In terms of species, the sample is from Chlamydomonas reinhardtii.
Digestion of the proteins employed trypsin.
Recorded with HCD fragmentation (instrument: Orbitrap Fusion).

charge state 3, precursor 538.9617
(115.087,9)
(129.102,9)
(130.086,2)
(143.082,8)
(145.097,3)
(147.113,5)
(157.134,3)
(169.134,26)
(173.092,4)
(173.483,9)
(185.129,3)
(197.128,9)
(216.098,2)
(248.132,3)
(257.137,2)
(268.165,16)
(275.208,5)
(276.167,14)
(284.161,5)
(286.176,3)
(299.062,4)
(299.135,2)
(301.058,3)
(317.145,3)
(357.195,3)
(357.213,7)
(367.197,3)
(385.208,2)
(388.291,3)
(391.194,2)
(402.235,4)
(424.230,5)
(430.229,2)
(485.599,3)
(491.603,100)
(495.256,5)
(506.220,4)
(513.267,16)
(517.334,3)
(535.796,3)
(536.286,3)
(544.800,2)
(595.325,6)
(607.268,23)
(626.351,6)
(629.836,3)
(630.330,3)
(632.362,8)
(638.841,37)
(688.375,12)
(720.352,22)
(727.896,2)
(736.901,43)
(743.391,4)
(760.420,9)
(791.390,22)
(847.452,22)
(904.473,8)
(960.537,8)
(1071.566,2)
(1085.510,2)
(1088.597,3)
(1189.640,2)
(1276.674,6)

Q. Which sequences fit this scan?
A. AAPVSTQLSQDELKK, probability 99%

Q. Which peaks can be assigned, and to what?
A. 147.113 y1, 275.208 y2, 388.291 y3, 517.334 y4, 632.362 y5, 760.420 y6, 847.452 y7, 424.230 y7^2, 960.537 y8, 1088.597 y9, 544.800 y9^2, 1189.640 y10, 595.325 y10^2, 1276.674 y11, 638.841 y11^2, 688.375 y12^2, 736.901 y13^2, 491.603 y13^3, 143.082 b2, 129.102 y1-H2O, 130.086 y1-NH3, 743.391 y6-NH3, 1071.566 y9-NH3, 535.796 y9-H2O^2, 536.286 y9-NH3^2, 629.836 y11-H2O^2, 630.330 y11-NH3^2, 727.896 y13-H2O^2, 115.087 a2, 268.165 internal APV, 284.161 internal PVS, 299.135 internal STQ-H2O, 317.145 internal STQ, 385.208 internal PVST, 430.229 internal STQL, 513.267 internal PVSTQ, 626.351 internal PVSTQL